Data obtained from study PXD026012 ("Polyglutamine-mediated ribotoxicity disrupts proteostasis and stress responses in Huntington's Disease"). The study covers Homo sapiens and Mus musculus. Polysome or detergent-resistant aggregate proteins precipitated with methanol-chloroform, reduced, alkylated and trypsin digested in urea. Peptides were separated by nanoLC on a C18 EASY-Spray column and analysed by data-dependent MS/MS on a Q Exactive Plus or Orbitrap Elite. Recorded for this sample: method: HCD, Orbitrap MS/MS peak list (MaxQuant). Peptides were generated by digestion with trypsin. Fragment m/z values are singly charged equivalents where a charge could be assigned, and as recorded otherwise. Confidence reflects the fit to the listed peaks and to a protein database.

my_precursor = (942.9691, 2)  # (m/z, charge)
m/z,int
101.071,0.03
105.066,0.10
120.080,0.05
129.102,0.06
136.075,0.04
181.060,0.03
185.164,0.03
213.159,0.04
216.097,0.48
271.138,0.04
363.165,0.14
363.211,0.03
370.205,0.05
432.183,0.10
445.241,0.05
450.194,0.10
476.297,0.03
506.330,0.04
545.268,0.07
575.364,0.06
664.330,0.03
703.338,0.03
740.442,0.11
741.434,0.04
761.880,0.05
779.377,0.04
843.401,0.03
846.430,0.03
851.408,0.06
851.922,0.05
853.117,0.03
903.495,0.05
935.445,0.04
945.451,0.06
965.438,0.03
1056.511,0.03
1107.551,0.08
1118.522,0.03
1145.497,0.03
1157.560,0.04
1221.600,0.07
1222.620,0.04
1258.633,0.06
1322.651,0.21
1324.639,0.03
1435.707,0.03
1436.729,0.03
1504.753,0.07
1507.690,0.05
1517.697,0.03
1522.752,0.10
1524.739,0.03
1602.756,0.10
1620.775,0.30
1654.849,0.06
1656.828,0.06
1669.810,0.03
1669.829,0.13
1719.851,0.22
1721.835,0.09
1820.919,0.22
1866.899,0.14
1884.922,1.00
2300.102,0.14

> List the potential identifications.
1. SQFSLTNGM[Oxidation]YPHKLVF [99%]

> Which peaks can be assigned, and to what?
1884.922 -> parent, 216.097 -> b2, 1620.775 -> b14, 1719.851 -> b15, 1322.651 -> y11, 363.165 -> b3, 1669.829 -> y14, 740.442 -> y6, 432.183 -> b4-H2O, 1522.752 -> y13, 1602.756 -> b14-H2O, 450.194 -> b4, 1107.551 -> y9, 1504.753 -> y13-H2O, 545.268 -> b5-H2O, 1221.600 -> y10, 575.364 -> int PHKLV, 851.408 -> b15-H2O++, 761.880 -> y13++, 903.495 -> y7, 1507.690 -> b13, 851.922 -> b15-NH3++, 120.080 -> imm. F, 506.330 -> y4, 213.159 -> int LV, 136.075 -> imm. Y, 101.071 -> imm. Q, 1435.707 -> y12, 664.330 -> b6, 1145.497 -> b10, 476.297 -> int PHKL, 363.211 -> int PHK, 185.164 -> int LV-CO

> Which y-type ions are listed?
y4, y6, y7, y9, y10, y11, y12, y13 and y14.

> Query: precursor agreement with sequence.
Calculated m/z: 942.9693; error: -0.2 ppm.

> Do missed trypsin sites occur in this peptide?
Yes; the enzyme missed 1, after K13.